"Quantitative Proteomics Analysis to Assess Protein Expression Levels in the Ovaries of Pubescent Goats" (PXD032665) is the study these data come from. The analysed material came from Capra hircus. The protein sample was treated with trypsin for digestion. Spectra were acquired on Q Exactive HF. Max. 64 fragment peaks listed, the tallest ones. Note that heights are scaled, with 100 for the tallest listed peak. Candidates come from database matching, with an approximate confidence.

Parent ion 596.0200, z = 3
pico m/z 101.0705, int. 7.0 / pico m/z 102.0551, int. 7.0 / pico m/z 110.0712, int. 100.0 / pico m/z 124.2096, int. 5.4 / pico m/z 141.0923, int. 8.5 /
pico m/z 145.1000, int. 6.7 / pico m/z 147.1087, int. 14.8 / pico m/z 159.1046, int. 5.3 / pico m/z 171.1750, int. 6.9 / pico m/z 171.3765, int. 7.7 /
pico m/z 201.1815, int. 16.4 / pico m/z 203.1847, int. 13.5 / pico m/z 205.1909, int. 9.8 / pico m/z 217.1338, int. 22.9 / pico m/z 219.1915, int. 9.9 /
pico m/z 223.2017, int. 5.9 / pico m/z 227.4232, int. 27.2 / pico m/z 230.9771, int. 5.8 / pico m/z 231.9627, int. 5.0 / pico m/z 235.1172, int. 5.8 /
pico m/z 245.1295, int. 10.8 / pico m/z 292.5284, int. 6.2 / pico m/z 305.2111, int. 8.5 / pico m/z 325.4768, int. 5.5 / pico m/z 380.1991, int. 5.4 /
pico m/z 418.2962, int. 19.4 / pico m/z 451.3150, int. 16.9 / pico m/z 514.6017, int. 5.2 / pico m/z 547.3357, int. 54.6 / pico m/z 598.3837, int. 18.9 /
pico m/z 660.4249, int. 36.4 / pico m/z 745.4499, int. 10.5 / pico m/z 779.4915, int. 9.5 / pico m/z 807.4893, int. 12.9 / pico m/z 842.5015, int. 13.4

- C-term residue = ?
  K (lysine).

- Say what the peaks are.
  110.0712 = immonium H | 547.3357 = b2 | 660.4249 = b3 | 217.1338 = int(PF-CO) | 418.2962 = b1 | 598.3837 = y2 | 451.3150 = y1 | 842.5015 = y4 | 807.4893 = b4 | 245.1295 = int(PF) | 745.4499 = y3 | 779.4915 = a4 | 305.2111 = tag ion | 102.0551 = immonium E | 235.1172 = int(HP)

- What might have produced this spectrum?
  1. (+304.21)-LEIFHPFFK(+304.21) (99%)